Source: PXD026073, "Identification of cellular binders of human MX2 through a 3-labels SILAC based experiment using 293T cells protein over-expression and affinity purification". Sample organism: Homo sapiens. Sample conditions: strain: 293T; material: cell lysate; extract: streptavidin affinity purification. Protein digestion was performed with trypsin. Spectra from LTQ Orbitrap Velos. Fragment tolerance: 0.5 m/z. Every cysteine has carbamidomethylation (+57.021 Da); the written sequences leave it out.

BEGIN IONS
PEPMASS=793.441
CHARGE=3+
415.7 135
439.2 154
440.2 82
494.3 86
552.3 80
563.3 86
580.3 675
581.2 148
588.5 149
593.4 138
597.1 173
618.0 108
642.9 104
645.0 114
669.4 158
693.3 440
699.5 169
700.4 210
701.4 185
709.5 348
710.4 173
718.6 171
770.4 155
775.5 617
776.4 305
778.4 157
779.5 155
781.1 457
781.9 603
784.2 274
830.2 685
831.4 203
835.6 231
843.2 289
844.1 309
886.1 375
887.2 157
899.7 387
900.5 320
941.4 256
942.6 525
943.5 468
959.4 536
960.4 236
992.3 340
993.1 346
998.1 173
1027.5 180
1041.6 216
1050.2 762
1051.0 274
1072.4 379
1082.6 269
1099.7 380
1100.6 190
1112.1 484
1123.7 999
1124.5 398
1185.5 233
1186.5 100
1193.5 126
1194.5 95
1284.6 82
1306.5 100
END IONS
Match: K[Label:2H(4)]FDVNTSAVQVLIEHIGNLDR[Label:13C(6)]
Match probability: 99%
Modifications: a SILAC label on K1 and a heavy SILAC label on R21
Molecular formula: C98[13C]6H166[2H]4N30O33
Monoisotopic mass: 2377.2999 Da
Matched intensity: 39%
Bond coverage: 14 of 20
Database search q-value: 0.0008
Neutral mass: 2377.301 Da
Fragment annotation: 1123.7 is y20^2+, 1050.2 is y19^2+, 580.3 is y5, 959.4 is y8, 693.3 is y6, 1099.7 is b20^2+, 1072.4 is y9, 886.1 is y16^2+, 992.3 is y18^2+, 941.4 is y8-18, 960.4 is y8 isotope, 1185.5 is y10, 835.6 is y15^2+, 581.2 is y5 isotope, 593.4 is y10^2+, 415.7 is y7^2+, 1193.5 is b11, 645.0 is b12-18^2+, 642.9 is y11^2+, 1186.5 is y10 isotope, 1306.5 is b12, 1194.5 is b11 isotope, 494.3 is b4, 1284.6 is y11